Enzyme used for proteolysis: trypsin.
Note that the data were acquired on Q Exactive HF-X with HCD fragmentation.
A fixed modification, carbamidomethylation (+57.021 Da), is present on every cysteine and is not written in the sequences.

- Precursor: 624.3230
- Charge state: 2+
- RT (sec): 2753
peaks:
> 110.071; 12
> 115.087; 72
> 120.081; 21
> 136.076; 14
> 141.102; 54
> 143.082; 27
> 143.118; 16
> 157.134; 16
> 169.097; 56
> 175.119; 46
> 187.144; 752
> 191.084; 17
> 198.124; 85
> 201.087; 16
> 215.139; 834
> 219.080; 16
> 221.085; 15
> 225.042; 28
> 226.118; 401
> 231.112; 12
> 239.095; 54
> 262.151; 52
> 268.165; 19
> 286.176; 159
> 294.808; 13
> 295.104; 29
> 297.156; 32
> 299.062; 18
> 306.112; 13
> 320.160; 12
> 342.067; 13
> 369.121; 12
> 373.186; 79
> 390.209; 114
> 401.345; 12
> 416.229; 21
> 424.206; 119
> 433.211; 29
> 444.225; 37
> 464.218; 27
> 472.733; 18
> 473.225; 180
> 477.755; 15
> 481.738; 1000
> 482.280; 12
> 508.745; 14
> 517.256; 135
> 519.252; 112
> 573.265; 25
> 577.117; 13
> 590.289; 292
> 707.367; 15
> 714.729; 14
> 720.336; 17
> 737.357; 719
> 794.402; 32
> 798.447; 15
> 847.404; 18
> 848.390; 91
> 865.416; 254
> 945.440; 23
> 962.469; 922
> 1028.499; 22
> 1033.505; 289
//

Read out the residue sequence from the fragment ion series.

Since the precursor at m/z 624.3230 has charge 2+, its neutral mass is 1246.631 Da.

Stepping through the y ions from the C-terminus, beginning from water plus a proton (19.018):
y1 175.119: +156.101 = R
y2 262.151: +87.032 = S
y3 390.209: +128.058 = Q
y4 519.252: +129.043 = E
y5 590.289: +71.037 = A
y6 737.357: +147.068 = F
y7 865.416: +128.059 = Q
y8 962.469: +97.053 = P
y9 1033.505: +71.036 = A
From the last y ion to the whole peptide (MH+): 214.13 = a gap that fits L/I + T (order open)

b ladder, starting at 1.007 for a proton, read from the N-terminus:
b2 215.139: +214.132 = a gap that fits L/I + T (order open)
b3 286.176: +71.037 = A

Sequence with mass gaps: {214.132}APQFAEQSR.

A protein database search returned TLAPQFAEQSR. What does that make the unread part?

214.132 = TL (calculated 214.132)
Its calculated mass is 1246.631 Da, and the precursor gives 1246.631.

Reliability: 99%
Explained peaks:
120.081 Imm-F
141.102 AP-CO internal
169.097 AP internal
175.119 y1
187.144 a2
198.124 PQ-CO internal
201.087 AE internal
215.139 b2
226.118 PQ internal
262.151 y2
268.165 b3-H2O
286.176 b3
297.156 APQ internal
373.186 y3-NH3
390.209 y3
424.206 y7-H2O^2
433.211 y7^2
444.225 APQF internal
472.733 y8-H2O^2
473.225 y8-NH3^2
481.738 y8^2
508.745 y9-NH3^2
517.256 y9^2
519.252 y4
573.265 y5-NH3
590.289 y5
720.336 y6-NH3
737.357 y6
847.404 y7-H2O
848.390 y7-NH3
865.416 y7
945.440 y8-NH3
962.469 y8
1033.505 y9